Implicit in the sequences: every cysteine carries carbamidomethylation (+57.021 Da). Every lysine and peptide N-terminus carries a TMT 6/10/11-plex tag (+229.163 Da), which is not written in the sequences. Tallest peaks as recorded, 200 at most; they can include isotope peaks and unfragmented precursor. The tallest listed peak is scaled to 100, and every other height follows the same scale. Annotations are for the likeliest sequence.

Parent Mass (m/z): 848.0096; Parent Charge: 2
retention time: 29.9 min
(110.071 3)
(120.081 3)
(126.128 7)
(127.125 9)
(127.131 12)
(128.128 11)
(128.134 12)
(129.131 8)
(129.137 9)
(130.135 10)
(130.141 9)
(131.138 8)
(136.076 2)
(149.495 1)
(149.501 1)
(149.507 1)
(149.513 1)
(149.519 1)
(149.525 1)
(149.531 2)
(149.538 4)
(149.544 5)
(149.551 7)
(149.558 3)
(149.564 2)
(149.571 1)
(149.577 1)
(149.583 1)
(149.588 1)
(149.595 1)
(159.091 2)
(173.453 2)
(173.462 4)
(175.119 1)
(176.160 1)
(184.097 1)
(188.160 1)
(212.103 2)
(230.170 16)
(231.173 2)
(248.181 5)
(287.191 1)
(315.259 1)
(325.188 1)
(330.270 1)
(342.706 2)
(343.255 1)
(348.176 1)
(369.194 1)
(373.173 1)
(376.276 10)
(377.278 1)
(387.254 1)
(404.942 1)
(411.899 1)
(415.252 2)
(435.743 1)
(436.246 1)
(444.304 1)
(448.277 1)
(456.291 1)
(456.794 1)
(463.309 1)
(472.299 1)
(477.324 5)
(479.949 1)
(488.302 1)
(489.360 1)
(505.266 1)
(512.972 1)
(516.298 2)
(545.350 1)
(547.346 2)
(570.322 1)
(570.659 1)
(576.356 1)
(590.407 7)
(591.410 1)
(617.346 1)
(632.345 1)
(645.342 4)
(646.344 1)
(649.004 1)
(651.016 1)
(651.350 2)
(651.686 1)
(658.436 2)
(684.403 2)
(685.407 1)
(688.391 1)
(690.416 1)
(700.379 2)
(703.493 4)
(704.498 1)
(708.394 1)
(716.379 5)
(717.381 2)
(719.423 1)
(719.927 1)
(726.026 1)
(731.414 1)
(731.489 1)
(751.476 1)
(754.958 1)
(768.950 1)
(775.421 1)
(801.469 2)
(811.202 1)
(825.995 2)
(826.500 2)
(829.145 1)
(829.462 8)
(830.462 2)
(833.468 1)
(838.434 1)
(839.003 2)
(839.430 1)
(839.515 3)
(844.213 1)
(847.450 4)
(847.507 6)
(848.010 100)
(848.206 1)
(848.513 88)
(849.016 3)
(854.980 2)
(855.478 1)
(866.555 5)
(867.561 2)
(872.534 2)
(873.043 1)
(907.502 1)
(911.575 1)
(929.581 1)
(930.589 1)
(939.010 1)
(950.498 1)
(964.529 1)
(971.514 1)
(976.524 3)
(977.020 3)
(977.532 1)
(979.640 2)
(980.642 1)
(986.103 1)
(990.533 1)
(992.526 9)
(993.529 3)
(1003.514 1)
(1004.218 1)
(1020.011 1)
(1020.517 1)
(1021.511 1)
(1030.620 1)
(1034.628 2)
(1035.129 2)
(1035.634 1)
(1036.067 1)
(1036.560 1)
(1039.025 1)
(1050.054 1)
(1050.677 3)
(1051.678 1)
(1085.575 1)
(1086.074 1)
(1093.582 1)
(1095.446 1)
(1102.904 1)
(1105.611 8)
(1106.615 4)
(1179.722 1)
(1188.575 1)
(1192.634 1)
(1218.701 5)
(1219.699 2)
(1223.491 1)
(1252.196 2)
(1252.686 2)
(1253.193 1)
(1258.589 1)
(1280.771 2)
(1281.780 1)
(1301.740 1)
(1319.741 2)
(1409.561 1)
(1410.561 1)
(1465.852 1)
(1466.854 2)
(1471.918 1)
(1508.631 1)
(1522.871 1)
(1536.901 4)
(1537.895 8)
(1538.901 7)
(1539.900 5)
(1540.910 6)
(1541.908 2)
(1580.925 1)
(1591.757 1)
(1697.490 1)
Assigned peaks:
376.276  y1 +K
477.324  y2 +T
590.407  y3 +L
703.493  y4 +I
866.555  y5 +Y
979.640  y6 +L
1050.677  y7 +A
1179.722  y8 +E
1280.771  y9 +T
287.191  b1 +G
415.252  b2 +Q
516.298  b3 +T
645.342  b4 +E
716.379  b5 +A
829.462  b6 +L
992.526  b7 +Y
1105.611  b8 +I
1218.701  b9 +L
1319.741  b10 +T
1301.740  b10-18
387.254  a2
488.302  a3
617.346  a4
801.469  a6
964.529  a7
839.003  prec-18^2
848.010  prec^2
136.076  imm. Y
230.170  tag ion
126.128  tag reporter
127.125  tag reporter
127.131  tag reporter
128.128  tag reporter
128.134  tag reporter
129.131  tag reporter
129.137  tag reporter
130.135  tag reporter
130.141  tag reporter
131.138  tag reporter
231.173  tag ion isotope
377.278  y1 isotope
591.410  y3 isotope
646.344  b4 isotope
704.498  y4 isotope
717.381  b5 isotope
830.462  b6 isotope
848.513  prec^2 isotope
849.016  prec^2 2nd isotope
867.561  y5 isotope
980.642  y6 isotope
993.529  b7 isotope
1051.678  y7 isotope
1106.615  b8 isotope
1219.699  b9 isotope
1281.780  y9 isotope
Candidates, best first:
1. GQTEALYILTK, near certain
Formula: C72[13C]8H133N15[15N]2O22 | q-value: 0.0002 | Taxon: Homo sapiens | Measured neutral mass: 1694.005 Da

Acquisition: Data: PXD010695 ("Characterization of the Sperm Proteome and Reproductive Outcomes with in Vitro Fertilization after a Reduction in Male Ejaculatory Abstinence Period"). Sample source (organism): Homo sapiens. Sample details: material: sperm from semen; clinical group: normal. enzyme=trypsin. For these measurements the instrument was Orbitrap Fusion and fragmentation was done by HCD.